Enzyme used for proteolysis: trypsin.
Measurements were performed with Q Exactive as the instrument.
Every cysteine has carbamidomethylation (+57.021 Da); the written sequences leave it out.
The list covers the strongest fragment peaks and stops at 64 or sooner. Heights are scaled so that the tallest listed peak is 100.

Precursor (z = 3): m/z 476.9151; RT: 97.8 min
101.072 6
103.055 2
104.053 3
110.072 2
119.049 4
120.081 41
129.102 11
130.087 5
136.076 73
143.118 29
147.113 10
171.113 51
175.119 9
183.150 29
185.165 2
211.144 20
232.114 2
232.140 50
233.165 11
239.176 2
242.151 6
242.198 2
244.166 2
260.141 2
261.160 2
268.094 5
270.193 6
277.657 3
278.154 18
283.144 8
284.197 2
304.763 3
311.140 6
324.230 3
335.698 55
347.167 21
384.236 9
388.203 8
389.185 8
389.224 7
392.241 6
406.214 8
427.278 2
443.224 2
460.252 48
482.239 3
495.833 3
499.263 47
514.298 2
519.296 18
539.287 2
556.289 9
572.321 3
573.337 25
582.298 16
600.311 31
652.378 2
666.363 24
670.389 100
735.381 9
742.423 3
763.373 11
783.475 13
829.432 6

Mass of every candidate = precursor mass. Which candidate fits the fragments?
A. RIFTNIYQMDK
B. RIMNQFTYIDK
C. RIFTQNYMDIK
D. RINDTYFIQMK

Result: D, RINDTYFIQMK.

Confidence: very strong, 99%
Interpreted peaks: 101.07 = immonium Q, 104.05 = immonium M, 120.08 = immonium F, 129.10 = y1-H2O, 130.09 = y1-NH3, 136.08 = immonium Y, 147.11 = y1, 242.20 = a2, 260.14 = y2-H2O, 270.19 = b2, 278.15 = y2, 384.24 = b3, 388.20 = y3-H2O, 389.19 = y3-NH3, 406.21 = y3, 482.24 = b4-NH3, 499.26 = b4, 519.30 = y4, 582.30 = b5-H2O, 600.31 = b5, 666.36 = y5, 735.38 = a6, 763.37 = b6, 829.43 = y6